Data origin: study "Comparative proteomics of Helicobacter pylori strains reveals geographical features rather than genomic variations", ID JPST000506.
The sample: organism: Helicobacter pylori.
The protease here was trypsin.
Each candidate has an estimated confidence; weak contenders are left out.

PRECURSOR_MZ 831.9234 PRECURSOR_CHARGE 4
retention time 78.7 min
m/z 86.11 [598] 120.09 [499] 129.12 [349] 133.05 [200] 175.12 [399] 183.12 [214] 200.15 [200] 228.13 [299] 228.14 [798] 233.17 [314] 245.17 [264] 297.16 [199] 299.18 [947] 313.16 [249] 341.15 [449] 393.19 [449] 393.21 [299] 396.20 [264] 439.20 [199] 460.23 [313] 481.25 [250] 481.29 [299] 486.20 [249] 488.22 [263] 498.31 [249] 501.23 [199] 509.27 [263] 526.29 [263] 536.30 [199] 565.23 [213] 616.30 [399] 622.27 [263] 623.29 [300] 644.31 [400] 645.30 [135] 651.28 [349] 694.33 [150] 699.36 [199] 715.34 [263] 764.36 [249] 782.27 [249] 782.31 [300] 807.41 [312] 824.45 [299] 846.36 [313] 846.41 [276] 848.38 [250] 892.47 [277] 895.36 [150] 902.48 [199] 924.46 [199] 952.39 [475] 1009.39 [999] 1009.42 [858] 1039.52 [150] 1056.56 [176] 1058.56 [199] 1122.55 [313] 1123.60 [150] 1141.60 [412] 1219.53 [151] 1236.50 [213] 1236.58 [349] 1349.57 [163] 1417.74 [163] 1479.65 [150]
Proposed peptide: INAIGGLNALKPDGAFYLFINIGGLC(+57.02)GGDSMR (prob. 0.90)
Modifications: carbamidomethylation on C26
Precursor error: -4.5 ppm
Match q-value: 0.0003
Species: Helicobacter pylori
Precursor neutral mass: 3323.664 Da
Ion assignments: 175.12 [y1], 393.19 [y3], 565.23 [y5], 622.27 [y6], 782.27 [y7], 895.36 [y8], 952.39 [y9], 1009.42 [y10], 1122.55 [y11], 1236.58 [y12], 228.13 [b2], 299.18 [b3], 526.29 [b6], 824.45 [b9], 1219.53 [y12-NH3], 1479.65 [y14-NH3], 509.27 [b6-NH3], 807.41 [b9-NH3], 498.31 [a6], 341.15 [internal-PDGA], 488.22 [internal-PDGAF], 651.28 [internal-PDGAFY], 129.12 [Imm-R]